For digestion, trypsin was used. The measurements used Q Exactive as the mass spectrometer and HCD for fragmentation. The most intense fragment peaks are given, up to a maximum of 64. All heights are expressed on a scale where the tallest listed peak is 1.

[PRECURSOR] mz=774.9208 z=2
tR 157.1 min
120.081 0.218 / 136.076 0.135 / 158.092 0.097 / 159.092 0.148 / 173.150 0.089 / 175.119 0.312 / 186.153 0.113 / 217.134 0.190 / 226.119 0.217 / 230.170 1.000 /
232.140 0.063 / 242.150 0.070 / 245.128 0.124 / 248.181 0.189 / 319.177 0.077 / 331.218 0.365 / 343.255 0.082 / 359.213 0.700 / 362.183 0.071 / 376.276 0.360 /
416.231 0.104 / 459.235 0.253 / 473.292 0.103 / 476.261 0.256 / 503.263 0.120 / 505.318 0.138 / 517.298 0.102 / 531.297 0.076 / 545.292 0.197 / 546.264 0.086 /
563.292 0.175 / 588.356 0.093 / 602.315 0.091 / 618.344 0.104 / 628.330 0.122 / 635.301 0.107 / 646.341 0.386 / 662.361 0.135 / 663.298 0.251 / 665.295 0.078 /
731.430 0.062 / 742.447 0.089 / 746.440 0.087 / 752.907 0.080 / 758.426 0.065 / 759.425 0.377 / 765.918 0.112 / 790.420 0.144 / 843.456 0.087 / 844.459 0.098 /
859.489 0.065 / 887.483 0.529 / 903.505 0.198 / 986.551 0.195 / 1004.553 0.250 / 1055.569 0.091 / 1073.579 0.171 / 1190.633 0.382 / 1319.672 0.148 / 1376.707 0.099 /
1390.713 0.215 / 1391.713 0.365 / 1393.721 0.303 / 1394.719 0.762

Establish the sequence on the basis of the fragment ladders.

Precursor: m/z 774.9208; charge: 2+; neutral mass: 1547.827 Da.

The y ladder begins at 19.018 (water plus a proton) and is read from the C-terminus:
y1 175.119: +156.101 = R
y2 232.140: +57.021 = G
y4 476.261: +244.121 = a gap that could be F + P, or L/I + M
y5 563.292: +87.031 = S
y6 662.361: +99.069 = V
y7 790.420: +128.059 = Q
y8 903.505: +113.085 = L/I
y9 1004.553: +101.048 = T
y10 1190.633: +186.080 = W
Whole peptide (MH+) minus the last y ion: 358.20 = E with the terminal +229.16

Starting from a proton (1.007), the b series reads from the N-terminus:
b1 359.213: +358.206 = E with the terminal +229.16
b2 545.292: +186.079 = W
b3 646.341: +101.049 = T
b4 759.425: +113.084 = L/I
b5 887.483: +128.058 = Q
b6 986.551: +99.068 = V
b7 1073.579: +87.028 = S

So far the sequence reads (+229.16)-EWTLQVS[244.121 Da]GR, with masses in place of the unread parts. L is written for L/I.

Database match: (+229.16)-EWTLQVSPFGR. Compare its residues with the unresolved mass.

244.121 = PF (calculated 244.121)
Calculated mass 1547.830 Da; observed 1547.827 Da.

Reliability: 99%
Peak labels:
immonium F 120.081
y1-NH3+ 158.092
immonium W 159.092
y1+ 175.119
int PF-CO 217.134
intact tag 230.170
y2+ 232.140
int LQ 242.150
int PF 245.128
a1+ 331.218
b1+ 359.213
y3-NH3+ 362.183
y4-NH3+ 459.235
y4+ 476.261
a2+ 517.298
b2+ 545.292
y5-NH3+ 546.264
y5+ 563.292
a3+ 618.344
b3-H2O+ 628.330
b3+ 646.341
y6+ 662.361
a4+ 731.430
b4+ 759.425
p-H2O++ 765.918
y7+ 790.420
a5+ 859.489
b5+ 887.483
y8+ 903.505
b6+ 986.551
y9+ 1004.553
b7-H2O+ 1055.569
b7+ 1073.579
y10+ 1190.633